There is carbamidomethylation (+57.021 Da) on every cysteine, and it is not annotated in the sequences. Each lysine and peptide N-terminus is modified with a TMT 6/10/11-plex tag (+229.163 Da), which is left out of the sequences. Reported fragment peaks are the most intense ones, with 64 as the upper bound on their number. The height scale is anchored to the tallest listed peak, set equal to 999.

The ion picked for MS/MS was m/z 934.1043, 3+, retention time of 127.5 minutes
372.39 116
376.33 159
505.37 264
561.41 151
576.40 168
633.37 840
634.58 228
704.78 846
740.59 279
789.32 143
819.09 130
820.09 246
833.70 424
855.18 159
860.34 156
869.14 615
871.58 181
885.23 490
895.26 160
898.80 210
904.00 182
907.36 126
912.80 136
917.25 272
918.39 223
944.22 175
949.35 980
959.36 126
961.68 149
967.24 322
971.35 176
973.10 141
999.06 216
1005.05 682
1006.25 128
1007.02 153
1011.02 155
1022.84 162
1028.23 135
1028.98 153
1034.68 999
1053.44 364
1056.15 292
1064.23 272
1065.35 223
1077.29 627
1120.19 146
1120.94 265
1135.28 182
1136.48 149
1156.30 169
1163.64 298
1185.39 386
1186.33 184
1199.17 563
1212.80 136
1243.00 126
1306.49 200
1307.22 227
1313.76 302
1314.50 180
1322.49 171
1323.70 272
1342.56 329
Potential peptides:
- EIRDQGSCGSCWAFGAVEAISDR	99%
Modifications: only the fixed ones | Precursor error: +0.1 ppm | Protein match: Cathepsin B (CTSB, P07858) | Residues: 98-120 | Species: Homo sapiens | Neutral mass: 2799.291 Da
Peak annotations: b13 2+ = 869.14 | b12 2+ = 833.70 | b22 2+ = 1313.76 | b17 2+ = 1056.15 | b11 2+ = 740.59 | b18 2+ = 1120.94 | b5 = 871.58 | b15 2+ = 971.35 | y5 = 561.41 | y7 = 789.32 | b20 2+ or y22-H2O 2+ = 1212.80 | b4 2+ = 372.39

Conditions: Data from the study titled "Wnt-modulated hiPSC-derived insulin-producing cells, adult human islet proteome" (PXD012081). The analysed material came from Homo sapiens. Experimental condition: run type: fraction series; material: hiPSC-derived pancreatic endocrine cells and adult pancreatic islets (mixed in TMT pool); extract: basic pH reversed-phase peptide fraction. The enzyme used for digestion was trypsin. Instrument = Orbitrap Fusion; fragmentation = CID. Expect fragment mass errors of up to 0.5 m/z.